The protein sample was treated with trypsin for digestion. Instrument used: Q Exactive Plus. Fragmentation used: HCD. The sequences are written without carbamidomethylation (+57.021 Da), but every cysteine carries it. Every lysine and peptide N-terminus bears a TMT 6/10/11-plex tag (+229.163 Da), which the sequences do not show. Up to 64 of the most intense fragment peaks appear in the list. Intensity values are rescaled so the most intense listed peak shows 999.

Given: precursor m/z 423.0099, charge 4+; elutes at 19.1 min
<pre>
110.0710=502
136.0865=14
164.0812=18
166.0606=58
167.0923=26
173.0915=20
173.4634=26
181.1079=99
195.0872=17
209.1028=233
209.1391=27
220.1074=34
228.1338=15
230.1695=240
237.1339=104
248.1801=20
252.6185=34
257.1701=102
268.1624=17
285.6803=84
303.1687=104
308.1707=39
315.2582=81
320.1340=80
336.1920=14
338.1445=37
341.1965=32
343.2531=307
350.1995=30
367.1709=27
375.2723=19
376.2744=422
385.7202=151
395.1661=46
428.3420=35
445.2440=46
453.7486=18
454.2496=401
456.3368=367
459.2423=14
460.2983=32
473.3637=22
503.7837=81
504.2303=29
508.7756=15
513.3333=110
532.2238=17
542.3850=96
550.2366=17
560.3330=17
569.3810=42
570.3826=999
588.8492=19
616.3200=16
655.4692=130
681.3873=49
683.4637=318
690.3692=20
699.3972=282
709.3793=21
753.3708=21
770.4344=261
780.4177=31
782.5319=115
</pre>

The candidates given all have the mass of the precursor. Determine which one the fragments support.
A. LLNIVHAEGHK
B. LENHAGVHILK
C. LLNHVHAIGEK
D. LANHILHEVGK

Option A: LLNIVHAEGHK.

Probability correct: 0.99
Ions assigned:
| m/z | ion |
|---|---|
| 110.0710 | imm. H |
| 167.0923 | internal GH-CO |
| 181.1079 | internal HA-CO |
| 195.0872 | internal GH |
| 209.1028 | internal HA |
| 209.1391 | internal VH-CO |
| 228.1338 | internal LN |
| 230.1695 | whole tag |
| 237.1339 | internal VH |
| 257.1701 | y2++ |
| 285.6803 | y3++ |
| 303.1687 | y6+++ |
| 308.1707 | internal VHA |
| 315.2582 | a1 |
| 320.1340 | internal HAE-H2O |
| 336.1920 | y7+++ |
| 338.1445 | internal HAE |
| 341.1965 | y4-H2O++ |
| 343.2531 | b1 |
| 350.1995 | y4++ |
| 376.2744 | y1 |
| 385.7202 | y5++ |
| 395.1661 | internal HAEG |
| 428.3420 | a2 |
| 445.2440 | y6-H2O++ |
| 454.2496 | y6++ |
| 456.3368 | b2 |
| 460.2983 | b6++ |
| 503.7837 | y7++ |
| 513.3333 | y2 |
| 542.3850 | a3 |
| 560.3330 | b8++ |
| 570.3826 | b3 |
| 588.8492 | b9++ |
| 655.4692 | a4 |
| 681.3873 | y4-H2O |
| 683.4637 | b4 |
| 699.3972 | y4 |
| 770.4344 | y5 |
| 782.5319 | b5 |